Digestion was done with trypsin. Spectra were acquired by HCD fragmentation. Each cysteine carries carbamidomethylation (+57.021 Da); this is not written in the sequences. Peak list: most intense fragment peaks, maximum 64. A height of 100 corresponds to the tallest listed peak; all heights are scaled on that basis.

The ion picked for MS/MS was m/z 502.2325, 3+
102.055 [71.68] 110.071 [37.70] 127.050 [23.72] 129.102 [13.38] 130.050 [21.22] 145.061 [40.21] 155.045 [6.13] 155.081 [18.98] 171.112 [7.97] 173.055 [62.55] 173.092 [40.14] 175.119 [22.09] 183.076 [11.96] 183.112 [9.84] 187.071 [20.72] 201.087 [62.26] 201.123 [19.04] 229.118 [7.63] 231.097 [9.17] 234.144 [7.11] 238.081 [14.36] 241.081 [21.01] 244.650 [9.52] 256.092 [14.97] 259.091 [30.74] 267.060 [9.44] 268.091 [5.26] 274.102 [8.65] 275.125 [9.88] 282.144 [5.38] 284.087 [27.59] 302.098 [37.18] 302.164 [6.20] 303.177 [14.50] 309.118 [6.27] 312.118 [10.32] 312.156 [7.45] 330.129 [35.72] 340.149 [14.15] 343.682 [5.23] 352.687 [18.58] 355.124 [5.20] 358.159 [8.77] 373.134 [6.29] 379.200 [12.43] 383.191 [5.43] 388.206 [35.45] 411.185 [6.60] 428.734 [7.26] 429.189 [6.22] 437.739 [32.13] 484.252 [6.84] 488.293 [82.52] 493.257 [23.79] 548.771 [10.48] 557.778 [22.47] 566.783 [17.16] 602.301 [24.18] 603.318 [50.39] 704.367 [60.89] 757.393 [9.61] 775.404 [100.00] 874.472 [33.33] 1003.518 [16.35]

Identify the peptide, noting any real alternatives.
DGEAEEVATN(+0.98)GKQR
Chance of being right: 99%

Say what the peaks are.
175.119 y1+ | 303.177 y2+ | 488.293 y4+ | 244.650 y4++ | 603.318 y5+ | 302.164 y5++ | 704.367 y6+ | 352.687 y6++ | 775.404 y7+ | 388.206 y7++ | 874.472 y8+ | 437.739 y8++ | 1003.518 y9+ | 566.783 y10++ | 602.301 y11++ | 173.055 b2+ | 302.098 b3+ | 373.134 b4+ | 343.682 y6-H2O++ | 757.393 y7-H2O+ | 379.200 y7-H2O++ | 428.734 y8-H2O++ | 493.257 y9-H2O++ | 557.778 y10-H2O++ | 155.045 b2-H2O+ | 284.087 b3-H2O+ | 355.124 b4-H2O+ | 145.061 a2+ | 274.102 a3+ | 155.081 internal AT-H2O | 171.112 internal VA | 173.092 internal AT | 183.076 internal EA-H2O | 187.071 internal GE | 201.087 internal EA | 201.123 internal EV-CO | 229.118 internal EV | 231.097 internal EE-CO | 241.081 internal EE-H2O | 259.091 internal EE | 312.118 internal EAE-H2O | 330.129 internal EAE | 340.149 internal EEV-H2O | 358.159 internal EEV | 102.055 immonium E

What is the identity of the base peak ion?
Ion: y7+. m/z: 775.404. Corresponds to the last 7 residues (ATNGKQR), charge 1+.